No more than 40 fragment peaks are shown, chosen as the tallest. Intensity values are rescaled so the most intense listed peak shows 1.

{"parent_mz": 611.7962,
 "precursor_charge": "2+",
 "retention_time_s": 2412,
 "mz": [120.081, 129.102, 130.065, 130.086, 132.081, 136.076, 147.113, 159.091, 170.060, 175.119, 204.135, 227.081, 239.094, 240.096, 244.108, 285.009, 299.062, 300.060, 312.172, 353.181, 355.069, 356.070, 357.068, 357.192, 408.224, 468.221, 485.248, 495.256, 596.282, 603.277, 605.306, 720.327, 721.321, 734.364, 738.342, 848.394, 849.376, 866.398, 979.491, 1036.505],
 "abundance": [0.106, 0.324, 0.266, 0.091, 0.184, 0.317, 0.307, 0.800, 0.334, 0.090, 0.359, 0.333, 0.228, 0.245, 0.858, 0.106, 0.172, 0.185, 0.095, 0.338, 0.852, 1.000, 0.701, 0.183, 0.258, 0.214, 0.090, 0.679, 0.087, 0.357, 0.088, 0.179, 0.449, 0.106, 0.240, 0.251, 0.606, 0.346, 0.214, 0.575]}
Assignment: WGIQQN[Deamidated]SGFGK
Confidence in the match: 0.95
Monoisotopic mass: 1221.5778 Da
Precursor error: +0.0 ppm
Intensity explained: 57%
Protein match: UAP56-interacting factor (FYTTD1, Q96QD9)
Species: Homo sapiens
Peak annotations:
120.081,imm(F)
129.102,y1-H2O
130.086,y1-NH3
147.113,y1
159.091,imm(W)
204.135,y2
244.108,b2
357.192,b3
408.224,y4
468.221,b4-NH3
485.248,b4
495.256,y5
596.282,b5-NH3
603.277,parent-NH3++
720.327,y7-H2O
721.321,y7-NH3
738.342,y7
848.394,y8-H2O
849.376,y8-NH3
866.398,y8
979.491,y9
1036.505,y10

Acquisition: The biological material was derived from Homo sapiens. Digestion protease: trypsin. Ions fragmented via HCD.